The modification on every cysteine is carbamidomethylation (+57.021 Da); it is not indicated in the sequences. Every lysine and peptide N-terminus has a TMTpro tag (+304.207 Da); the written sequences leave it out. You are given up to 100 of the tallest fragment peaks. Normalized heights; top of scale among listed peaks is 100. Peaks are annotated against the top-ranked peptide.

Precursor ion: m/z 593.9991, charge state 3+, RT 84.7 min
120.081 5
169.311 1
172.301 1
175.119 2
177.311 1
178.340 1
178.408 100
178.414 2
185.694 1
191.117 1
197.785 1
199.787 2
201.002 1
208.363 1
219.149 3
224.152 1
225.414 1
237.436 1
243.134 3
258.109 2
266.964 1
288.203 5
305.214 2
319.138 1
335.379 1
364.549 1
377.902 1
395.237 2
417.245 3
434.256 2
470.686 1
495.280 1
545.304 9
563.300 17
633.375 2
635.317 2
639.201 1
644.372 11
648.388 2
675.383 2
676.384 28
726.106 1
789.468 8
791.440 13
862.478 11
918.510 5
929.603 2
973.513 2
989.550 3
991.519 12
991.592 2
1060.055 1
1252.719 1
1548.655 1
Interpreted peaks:
120.08 → imm F
175.12 → y1
243.13 → int(EI)
258.11 → int(QE)
288.20 → y2
305.21 → tag ion
417.25 → y3
434.26 → b1
545.30 → y4
563.30 → b2
644.37 → y5
648.39 → a3
676.38 → b3
789.47 → b4
791.44 → y6
862.48 → y7
918.51 → b5
973.51 → y8-H2O
989.55 → b6
991.52 → y8
Plausible peptides:
#1 EEIIEAFVQELR: 0.99
Mods: only the fixed ones
Monoisotopic mass: 1778.9739 Da
Precursor mass error: +0.9 ppm
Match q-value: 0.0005
Protein: Vasodilator-stimulated phosphoprotein (VASP, P50552)
Residues: 364-375
Protein's organism: Homo sapiens
Observed mass: 1778.975 Da

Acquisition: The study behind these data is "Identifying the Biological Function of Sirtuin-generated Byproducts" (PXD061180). The sample was sourced from Homo sapiens. Sample conditions: strain: HCT116; material: cell lysate; extract: soluble fraction after 48-58 °C heat gradient; multiplexed treatments: water control, O-acetyl-ADP-ribose, ADP-ribose, nicotinamide, NAD, AMP (1 mM each). Protein cleavage by trypsin. Fragmentation: HCD; instrument: Orbitrap Fusion Lumos.